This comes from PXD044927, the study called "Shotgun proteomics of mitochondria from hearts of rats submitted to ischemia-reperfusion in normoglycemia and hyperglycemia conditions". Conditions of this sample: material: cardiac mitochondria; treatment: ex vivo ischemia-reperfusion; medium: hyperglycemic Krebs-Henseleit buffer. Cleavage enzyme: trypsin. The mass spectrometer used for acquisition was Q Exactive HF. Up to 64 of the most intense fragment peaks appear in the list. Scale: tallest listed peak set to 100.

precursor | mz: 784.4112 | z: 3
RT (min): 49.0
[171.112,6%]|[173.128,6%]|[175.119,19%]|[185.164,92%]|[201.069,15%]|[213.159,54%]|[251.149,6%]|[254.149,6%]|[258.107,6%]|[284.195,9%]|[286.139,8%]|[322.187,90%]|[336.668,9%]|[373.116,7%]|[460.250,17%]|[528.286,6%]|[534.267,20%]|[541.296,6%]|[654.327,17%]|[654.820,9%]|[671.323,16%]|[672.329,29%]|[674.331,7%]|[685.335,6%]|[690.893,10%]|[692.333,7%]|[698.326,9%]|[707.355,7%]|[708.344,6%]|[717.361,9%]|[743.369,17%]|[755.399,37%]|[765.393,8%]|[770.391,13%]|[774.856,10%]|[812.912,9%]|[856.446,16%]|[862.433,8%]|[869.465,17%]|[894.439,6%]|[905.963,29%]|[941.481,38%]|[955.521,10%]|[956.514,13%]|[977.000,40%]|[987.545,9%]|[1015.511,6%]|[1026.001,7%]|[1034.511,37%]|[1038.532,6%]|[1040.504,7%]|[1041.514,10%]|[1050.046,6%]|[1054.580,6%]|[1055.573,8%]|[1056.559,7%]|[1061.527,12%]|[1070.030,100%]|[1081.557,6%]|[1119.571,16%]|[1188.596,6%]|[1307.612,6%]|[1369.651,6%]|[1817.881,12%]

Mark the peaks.
1070.030 = y20++ | 185.164 = a2 | 322.187 = y2 | 213.159 = b2 | 977.000 = y18++ | 941.481 = y17++ | 1034.511 = y19++ | 755.399 = y13++ | 905.963 = y16++ | 534.267 = y4 | 175.119 = y1 | 869.465 = y7 | 671.323 = y5 | 1119.571 = y21++ | 770.391 = y6 | 1061.527 = y20-NH3++ | 812.912 = y14++ | 284.195 = b3 | 286.139 = internal VAD | 1026.001 = y19-NH3++ | 258.107 = internal ADA | 541.296 = b6 | 685.335 = b14++ | 1015.511 = b20++ | 171.112 = internal VA

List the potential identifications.
IVADAASVDGRENAIVVHPDFR
ID confidence: 99%
Probable second peptide in the scan: SGC[+125.0477]QQAASEHGLVVIAPDTSPR [z=3] - 373.116 = b3 | 460.250 = y4 | 672.329 = y6 | 743.369 = y7 | 856.446 = y8 | 955.521 = y9 | 1054.580 = y10